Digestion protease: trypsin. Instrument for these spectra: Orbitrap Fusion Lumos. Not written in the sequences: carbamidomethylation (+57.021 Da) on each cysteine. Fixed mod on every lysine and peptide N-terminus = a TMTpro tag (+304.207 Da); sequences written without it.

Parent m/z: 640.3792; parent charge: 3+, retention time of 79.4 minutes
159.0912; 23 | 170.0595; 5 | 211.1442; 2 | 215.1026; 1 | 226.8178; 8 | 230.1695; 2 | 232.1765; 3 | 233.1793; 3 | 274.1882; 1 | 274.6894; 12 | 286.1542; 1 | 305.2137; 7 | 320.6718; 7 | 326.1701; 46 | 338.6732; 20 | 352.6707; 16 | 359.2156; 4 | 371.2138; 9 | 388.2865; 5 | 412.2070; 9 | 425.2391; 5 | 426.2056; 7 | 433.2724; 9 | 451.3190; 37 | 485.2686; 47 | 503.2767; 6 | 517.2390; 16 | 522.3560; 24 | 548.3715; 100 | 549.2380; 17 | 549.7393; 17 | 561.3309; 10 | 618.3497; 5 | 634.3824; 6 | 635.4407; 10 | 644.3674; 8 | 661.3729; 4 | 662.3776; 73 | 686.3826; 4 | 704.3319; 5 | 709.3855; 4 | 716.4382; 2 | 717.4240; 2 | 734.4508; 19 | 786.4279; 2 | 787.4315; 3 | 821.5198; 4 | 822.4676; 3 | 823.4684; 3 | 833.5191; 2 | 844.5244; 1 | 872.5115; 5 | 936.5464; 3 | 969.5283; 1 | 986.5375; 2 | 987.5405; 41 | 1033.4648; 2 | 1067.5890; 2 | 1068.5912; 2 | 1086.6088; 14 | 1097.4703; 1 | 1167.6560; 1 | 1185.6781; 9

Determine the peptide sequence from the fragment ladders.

Precursor m/z = 640.3792, charge = 3+, neutral mass = 1918.116 Da.

y ladder, read from the C-terminal end, beginning with water plus a proton (19.018):
y1 451.3190: +432.3012 = K(+304.21)
y2 548.3715: +97.0525 = P
y3 734.4508: +186.0793 = W
y4 833.5191: +99.0683 = V
Subtract the last y ion from the whole peptide (MH+): 1085.60 = an unassigned stretch

b series, N-terminal end first, starting from the mass of a proton (1.007):
b1 433.2724: +432.2651 = Q with the terminal +304.21
b(n) 561.3309: +128.0585 = tentatively Q, or A + G, order unknown
b(n) 662.3776: +101.0467 = T
b(n) 872.5115: +210.1339 = tentatively L/I + P, order unknown
b(n) 987.5405: +115.0290 = D
b(n) 1086.6088: +99.0683 = V
b(n) 1185.6781: +99.0693 = V
MH+ minus water minus the last b ion: 715.43 = an unassigned stretch

Sequence with mass gaps: Q[128.0585]T[210.1339]DVVWPK.

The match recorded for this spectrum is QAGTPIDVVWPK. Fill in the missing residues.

The gap of 128.0585 is AG, calculated 128.059.
The gap of 210.1339 is PI, calculated 210.137.
The peptide's calculated mass is 1918.117 Da.

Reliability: 99%
Annotation:
159.0912: imm(W)
211.1442: int PI
215.1026: int DV
274.6894: y2++
286.1542: int VW
305.2137: tag ion
326.1701: int PID
359.2156: y3-NH3++
425.2391: int PIDV
433.2724: b1
451.3190: y1
548.3715: y2
561.3309: b3
634.3824: a4
644.3674: b4-H2O
662.3776: b4
716.4382: y3-H2O
717.4240: y3-NH3
734.4508: y3
833.5191: y4
844.5244: a6
872.5115: b6
969.5283: b7-H2O
987.5405: b7
1068.5912: b8-H2O
1086.6088: b8
1185.6781: b9
Probable second peptide in the scan: M(ox)DHFMDWLAK [z=3] - y2 522.3560, y3 635.4407, b3 704.3319, y4 821.5198, y5 936.5464, y6 1067.5890, b6 1097.4703